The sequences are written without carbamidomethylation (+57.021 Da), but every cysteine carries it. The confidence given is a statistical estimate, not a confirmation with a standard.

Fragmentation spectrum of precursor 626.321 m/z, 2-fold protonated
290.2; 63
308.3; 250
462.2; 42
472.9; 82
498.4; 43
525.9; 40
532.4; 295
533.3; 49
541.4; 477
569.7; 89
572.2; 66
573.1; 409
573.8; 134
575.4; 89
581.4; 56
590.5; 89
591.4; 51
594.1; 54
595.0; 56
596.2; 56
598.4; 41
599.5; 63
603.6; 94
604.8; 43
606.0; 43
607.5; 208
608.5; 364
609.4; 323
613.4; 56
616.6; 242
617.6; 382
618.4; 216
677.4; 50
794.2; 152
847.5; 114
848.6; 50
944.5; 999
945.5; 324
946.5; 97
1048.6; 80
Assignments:
b3-H2O	290.2
b3	308.3
y9++	472.9
y10-H2O++	532.4
y10++	541.4
y11++	569.7
b6	575.4
y5	590.5
parent-H2O++	617.6
y6	677.4
y8	847.5
y8 M+1	848.6
y9	944.5
y9 M+1	945.5
b10	1048.6
Proposed sequence: LGHPGLSQEEGK
Assignment confidence: 0.99
Mods: none
Formula: C53H86N16O19
Matched intensity: 53%
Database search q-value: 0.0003
From protein: Liprin-alpha 4 (Ppfia4, B8QI36)
Residues: 714-725
Organism: Mus musculus
Residues whose order the peaks leave open: G5-L6, Q8-E10, G11-K12

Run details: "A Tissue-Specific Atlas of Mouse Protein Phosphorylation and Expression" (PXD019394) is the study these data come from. organism=Mus musculus. Conditions of this sample: run type: fraction series; material: brain; extract: whole proteome, in-gel tryptic digest; fraction: 4. The protease used was trypsin. The instrument was LTQ Orbitrap, and the fragmentation method was CID. Low-resolution MS/MS; allow 0.5 m/z on fragment masses.